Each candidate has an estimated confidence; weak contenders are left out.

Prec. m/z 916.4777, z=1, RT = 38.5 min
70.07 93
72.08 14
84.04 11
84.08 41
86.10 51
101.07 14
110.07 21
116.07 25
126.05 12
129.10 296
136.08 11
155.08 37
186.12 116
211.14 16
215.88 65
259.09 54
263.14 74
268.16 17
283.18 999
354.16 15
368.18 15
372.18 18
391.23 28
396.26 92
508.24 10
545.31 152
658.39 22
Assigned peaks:
y2 +PF: 263.14
y3 +K: 391.23
y5 +PG: 545.31
y6 +L: 658.39
b2 +EE: 259.09
b3 +L: 372.18
b5-H2O: 508.24
internal LPG: 268.16
internal PGK: 283.18
internal LPGK: 396.26
imm. P: 70.07
imm. E-H2O: 84.04
imm. K-NH3: 84.08
imm. L/I: 86.10
Candidate peptides: {"EELPGKPF": 0.99}
PTMs: none; Calculated mass: 915.4702 Da; Precursor error: +0.3 ppm; Bonds covered: 4 of 7; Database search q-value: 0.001; Species: Hermetia illucens; Residues whose order the peaks leave open: P4-G5, P7-F8

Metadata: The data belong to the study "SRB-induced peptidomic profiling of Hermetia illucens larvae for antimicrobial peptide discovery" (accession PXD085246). Sample: Hermetia illucens. Conditions of this sample: material: whole larvae; time: fifth-instar larvae, 24 h after challenge; treatment: untreated control; extract: 8 M urea lysate, ultrafiltration filtrate (peptides). Enzyme field: none; sample not digested. Spectra were acquired by HCD fragmentation; the instrument was Q Exactive HF-X.